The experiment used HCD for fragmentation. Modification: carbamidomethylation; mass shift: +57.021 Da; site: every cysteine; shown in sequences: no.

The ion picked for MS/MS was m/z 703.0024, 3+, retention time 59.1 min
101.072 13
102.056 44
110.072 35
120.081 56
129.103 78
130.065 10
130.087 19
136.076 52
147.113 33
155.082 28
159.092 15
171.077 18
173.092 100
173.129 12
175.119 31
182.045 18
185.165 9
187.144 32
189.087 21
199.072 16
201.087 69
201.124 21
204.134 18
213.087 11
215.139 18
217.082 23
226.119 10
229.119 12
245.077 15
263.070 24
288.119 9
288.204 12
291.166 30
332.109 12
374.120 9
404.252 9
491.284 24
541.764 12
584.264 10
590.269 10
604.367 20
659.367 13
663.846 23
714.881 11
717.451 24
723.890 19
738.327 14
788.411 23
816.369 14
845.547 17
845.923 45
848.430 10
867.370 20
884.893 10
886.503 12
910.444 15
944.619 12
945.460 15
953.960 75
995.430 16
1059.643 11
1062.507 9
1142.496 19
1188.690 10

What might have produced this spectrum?
AESEDEEEEDVKLLSISGK
Match probability: 0.99
Could also be: n/a

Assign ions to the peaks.
173.09 a2, 129.10 y1-H2O, 953.96 y17 2+, 201.09 b2, 845.92 y15 2+, 102.06 Imm-E, 147.11 y1, 291.17 y3, 491.28 y5, 717.45 y7, 217.08 ES internal, 788.41 y14 2+, 201.12 LS internal, 189.09 ES-CO internal, 604.37 y6, 130.09 y1-NH3, 723.89 y13 2+, 204.13 y2, 845.55 y8, 199.07 ES-H2O internal, 245.08 ED internal, 910.44 y16 2+, 659.37 y12 2+, 944.62 y9, 332.11 SED internal, 173.13 LS-CO internal, 1059.64 y10, 714.88 y13-H2O 2+, 1188.69 y11, 288.12 b3, 374.12 EDE internal, 404.25 y4